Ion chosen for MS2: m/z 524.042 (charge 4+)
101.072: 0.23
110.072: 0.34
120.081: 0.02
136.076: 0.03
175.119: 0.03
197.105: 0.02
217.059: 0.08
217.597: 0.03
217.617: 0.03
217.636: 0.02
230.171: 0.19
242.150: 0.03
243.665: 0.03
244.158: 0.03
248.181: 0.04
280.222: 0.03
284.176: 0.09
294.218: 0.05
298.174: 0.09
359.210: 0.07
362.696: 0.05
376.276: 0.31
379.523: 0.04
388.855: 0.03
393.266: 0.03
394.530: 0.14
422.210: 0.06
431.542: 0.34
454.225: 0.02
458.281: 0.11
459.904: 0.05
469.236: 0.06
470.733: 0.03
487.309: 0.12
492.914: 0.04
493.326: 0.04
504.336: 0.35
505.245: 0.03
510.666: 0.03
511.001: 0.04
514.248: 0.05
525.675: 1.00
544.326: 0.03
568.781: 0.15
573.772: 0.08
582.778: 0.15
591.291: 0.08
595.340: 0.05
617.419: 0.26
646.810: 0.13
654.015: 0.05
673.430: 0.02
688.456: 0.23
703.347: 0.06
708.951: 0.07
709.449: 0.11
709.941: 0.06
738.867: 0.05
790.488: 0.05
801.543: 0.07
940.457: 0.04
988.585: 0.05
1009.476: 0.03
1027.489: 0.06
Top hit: [+229.1629]-EVHESESHQLALQK[+229.1629]
Estimated probability: 99%
Other candidates: -
Modified residues: a TMT 6/10/11-plex tag on the N-terminus and a TMT 6/10/11-plex tag on K14
Formula: C85[13C]8H151N23[15N]2O29
From protein: Serine/threonine-protein kinase MRCK beta (Cdc42bpb, Q7TT49)
Species: Rattus norvegicus
Assignments: 101.072 [immonium Q]; 110.072 [immonium H]; 230.171 [intact tag]; 242.150 [internal-QL]; 244.158 [y2-NH3++]; 298.174 [b3++]; 359.210 [b1]; 362.696 [b4++]; 376.276 [y1]; 388.855 [b8+++]; 431.542 [b9+++]; 458.281 [b2]; 469.236 [b10+++]; 470.733 [b6++]; 487.309 [y2-NH3]; 492.914 [b11+++]; 504.336 [y2]; 505.245 [b7-H2O++]; 514.248 [b7++]; 573.772 [b8-H2O++]; 582.778 [b8++]; 595.340 [b3]; 617.419 [y3]; 646.810 [b9++]; 688.456 [y4]; 703.347 [b10++]; 738.867 [b11++]; 801.543 [y5]; 940.457 [b6]; 1009.476 [b7-H2O]; 1027.489 [b7]

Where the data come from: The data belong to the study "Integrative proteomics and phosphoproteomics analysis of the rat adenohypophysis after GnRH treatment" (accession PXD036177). Sample from Rattus norvegicus. Conditions of this sample: material: adenohypophysis; multiplexed conditions: negative control and GnRH (gonadorelin) treated. Enzymatic digestion was performed using trypsin. Acquisition details: instrument Q Exactive HF, fragmentation HCD.